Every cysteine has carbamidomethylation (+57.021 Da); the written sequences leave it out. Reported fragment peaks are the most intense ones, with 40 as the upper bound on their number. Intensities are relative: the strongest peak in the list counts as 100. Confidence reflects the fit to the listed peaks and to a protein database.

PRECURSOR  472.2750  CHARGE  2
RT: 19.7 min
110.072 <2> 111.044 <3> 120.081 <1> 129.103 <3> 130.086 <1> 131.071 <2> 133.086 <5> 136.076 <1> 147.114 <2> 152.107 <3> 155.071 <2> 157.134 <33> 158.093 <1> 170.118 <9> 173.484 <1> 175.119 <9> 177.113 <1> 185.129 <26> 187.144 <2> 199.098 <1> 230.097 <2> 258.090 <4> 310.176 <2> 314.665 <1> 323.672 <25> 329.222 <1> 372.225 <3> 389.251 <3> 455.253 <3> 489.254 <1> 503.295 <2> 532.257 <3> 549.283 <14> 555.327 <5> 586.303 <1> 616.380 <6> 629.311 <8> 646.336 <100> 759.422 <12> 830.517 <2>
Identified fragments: 157.13: a2, 158.09: y1-NH3, 175.12: y1, 185.13: b2, 230.10: internal-PC-CO, 258.09: internal-PC, 323.67: y4++, 372.23: y2-NH3, 389.25: y2, 532.26: y3-NH3, 549.28: y3, 629.31: y4-NH3, 646.34: y4, 759.42: y5
First choice: ALIPCK(hib)R
Certainty: fairly confident
Chemical formula: C41H74N12O11S
Calculated mass: 942.5321 Da
Error: +3.6 ppm
Backbone bonds with an ion: 5 of 6
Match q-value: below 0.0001
Protein match: Mammalian ependymin-related protein 1 (Epdr1, Q99M71)
Protein positions: 84-90
Organism: Mus musculus
Observed mass: 942.535 Da
Order not fixed by the main ion series: A1-L2

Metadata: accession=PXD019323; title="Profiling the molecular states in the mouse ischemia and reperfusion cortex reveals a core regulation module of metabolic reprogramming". Taxon: Mus musculus. Digest: trypsin. Recorded with HCD fragmentation (instrument: Q Exactive Plus).